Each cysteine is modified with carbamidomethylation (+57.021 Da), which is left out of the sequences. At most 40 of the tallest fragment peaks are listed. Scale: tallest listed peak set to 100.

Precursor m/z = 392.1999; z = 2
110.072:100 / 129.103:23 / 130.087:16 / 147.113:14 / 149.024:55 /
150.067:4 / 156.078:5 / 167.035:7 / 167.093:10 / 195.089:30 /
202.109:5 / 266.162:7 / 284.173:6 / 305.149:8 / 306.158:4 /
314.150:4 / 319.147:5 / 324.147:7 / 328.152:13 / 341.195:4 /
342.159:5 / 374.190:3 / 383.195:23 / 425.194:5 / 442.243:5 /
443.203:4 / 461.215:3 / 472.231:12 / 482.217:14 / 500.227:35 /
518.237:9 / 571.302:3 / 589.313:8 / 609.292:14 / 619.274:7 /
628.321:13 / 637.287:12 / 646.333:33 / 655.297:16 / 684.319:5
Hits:
* HGFTGHK (secure)
Error: +3.7 ppm; Species: Homo sapiens; Precursor neutral mass: 782.385 Da
Interpreted peaks: {"110.072": "imm H", "129.103": "y1-H2O", "130.087": "y1-NH3", "147.113": "y1", "167.093": "a2", "195.089": "b2", "266.162": "y2-H2O", "284.173": "y2", "319.147": "b6++", "324.147": "b3-H2O", "341.195": "y3", "342.159": "b3", "383.195": "p-H2O++", "425.194": "b4-H2O", "442.243": "y4", "443.203": "b4", "472.231": "a5", "482.217": "b5-H2O", "500.227": "b5", "571.302": "y5-H2O", "589.313": "y5", "609.292": "a6", "619.274": "b6-H2O", "628.321": "y6-H2O", "637.287": "b6", "646.333": "y6"}

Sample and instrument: Taxonomy: Homo sapiens. Fragmentation type: HCD.